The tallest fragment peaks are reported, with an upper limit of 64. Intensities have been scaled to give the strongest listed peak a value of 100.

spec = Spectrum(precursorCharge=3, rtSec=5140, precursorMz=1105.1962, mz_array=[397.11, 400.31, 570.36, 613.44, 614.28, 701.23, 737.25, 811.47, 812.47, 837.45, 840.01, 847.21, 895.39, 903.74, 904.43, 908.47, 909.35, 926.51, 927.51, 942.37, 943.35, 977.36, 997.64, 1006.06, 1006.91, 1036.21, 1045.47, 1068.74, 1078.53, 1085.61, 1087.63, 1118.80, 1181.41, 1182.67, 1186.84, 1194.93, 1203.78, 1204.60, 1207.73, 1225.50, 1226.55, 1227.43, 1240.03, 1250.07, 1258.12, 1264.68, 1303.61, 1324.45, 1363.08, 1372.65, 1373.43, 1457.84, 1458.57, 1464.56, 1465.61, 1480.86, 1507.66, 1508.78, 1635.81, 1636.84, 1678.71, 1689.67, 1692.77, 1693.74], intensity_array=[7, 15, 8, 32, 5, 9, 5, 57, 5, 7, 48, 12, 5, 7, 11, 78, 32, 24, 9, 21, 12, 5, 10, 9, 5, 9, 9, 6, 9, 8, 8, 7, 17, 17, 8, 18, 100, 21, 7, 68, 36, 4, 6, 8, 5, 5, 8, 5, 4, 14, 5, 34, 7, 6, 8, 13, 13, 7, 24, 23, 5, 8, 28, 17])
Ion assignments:
b2 400.31
b4 570.36
y13++ 613.44
y7 701.23
y17++ 811.47
b7 837.45
y18++ 840.01
b16++ 847.21
y19++ 903.74
b8 908.47
b8 isotope 909.35
y10 942.37
y10 isotope 943.35
y20++ 977.36
y21++ 1006.06
b20-H2O++ 1036.21
b20++ 1045.47
b10 1078.53
y23++ 1118.80
y25-NH3++ or y25-H2O++ 1194.93
y25++ 1203.78
y13 1225.50
y13 isotope 1226.55
b12 1303.61
y29++ 1372.65
y31++ 1457.84
b14 1507.66
b14 isotope 1508.78
b15 1635.81
b15 isotope 1636.84
y18 1678.71
b16 1692.77
b16 isotope 1693.74
Hits: {"[+229.1629]-GLP[+15.9949]GPP[+15.9949]GAP[+15.9949]GPQGFQGPP[+15.9949]GEPGEP[+15.9949]GASGPMGPR": 0.50, "[+229.1629]-GLP[+15.9949]GPP[+15.9949]GAP[+15.9949]GPQGFQGP[+15.9949]PGEP[+15.9949]GEPGASGPMGPR": 0.20, "something unlisted": 0.30}
Observed mass: 3312.567 Da

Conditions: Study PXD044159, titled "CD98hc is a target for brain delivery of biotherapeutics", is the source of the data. The sample derives from Homo sapiens. Digestion protease: trypsin. Run on Orbitrap Fusion, fragmented with CID. Fragment tolerance: 0.5 m/z.